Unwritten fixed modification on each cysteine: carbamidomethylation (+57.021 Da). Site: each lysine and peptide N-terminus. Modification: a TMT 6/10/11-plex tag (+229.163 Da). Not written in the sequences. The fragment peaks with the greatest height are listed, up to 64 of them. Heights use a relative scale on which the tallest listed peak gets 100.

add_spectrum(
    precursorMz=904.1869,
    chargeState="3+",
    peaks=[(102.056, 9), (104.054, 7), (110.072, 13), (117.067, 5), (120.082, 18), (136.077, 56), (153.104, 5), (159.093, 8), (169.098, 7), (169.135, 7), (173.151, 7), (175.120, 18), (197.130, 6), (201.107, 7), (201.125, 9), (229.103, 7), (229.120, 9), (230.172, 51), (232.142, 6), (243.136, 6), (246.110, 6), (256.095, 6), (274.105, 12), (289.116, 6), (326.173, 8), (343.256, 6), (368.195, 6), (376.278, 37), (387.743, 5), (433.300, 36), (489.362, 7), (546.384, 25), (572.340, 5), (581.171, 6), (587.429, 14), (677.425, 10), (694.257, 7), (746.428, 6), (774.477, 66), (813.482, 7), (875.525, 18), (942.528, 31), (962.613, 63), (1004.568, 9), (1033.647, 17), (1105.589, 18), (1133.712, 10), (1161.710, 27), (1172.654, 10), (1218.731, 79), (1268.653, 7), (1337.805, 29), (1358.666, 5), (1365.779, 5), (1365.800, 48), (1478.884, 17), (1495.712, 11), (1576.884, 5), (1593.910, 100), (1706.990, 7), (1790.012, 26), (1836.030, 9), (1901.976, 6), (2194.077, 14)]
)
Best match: KFLDAQGFIDIETPMLGK
Confidence: almost certain
Modifications: only the fixed ones | Chemical formula: C117[13C]12H207N24[15N]3O33S | Calculated monoisotopic mass: 2709.5384 Da | Precursor error: +0.2 ppm | Explained intensity: 68% | Bonds covered: 15 of 17 | Taxon: Cupriavidus necator | Stretches of unproven order: F2-D4
Annotated peaks:
imm. E 102.056
imm. M 104.054
imm. F 120.082
internal PM-CO 201.107
internal LD-CO 201.125
internal PM 229.103
internal LD 229.120
cleaved tag 230.172
internal IE 243.136
y1 376.278
y5²⁺ 387.743
y2 433.300
y3 546.384
b1 587.429
y4 677.425
y5 774.477
y6 875.525
b4 962.613
y7 1004.568
b5 1033.647
a6 1133.712
b6 1161.710
b7 1218.731
a8 1337.805
b8 1365.800
b9 1478.884
b10-NH3 1576.884
b10 1593.910
b11 1706.990
b12 1836.030

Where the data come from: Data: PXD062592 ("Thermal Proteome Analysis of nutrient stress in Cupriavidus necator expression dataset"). Source species: Cupriavidus necator H16. Recorded for this sample: strain: H16; material: cells. Cleavage enzyme: trypsin. Data were collected on Q Exactive. The peak lists were processed by MaxQuant, which moves fragments of known charge to their 1+ m/z.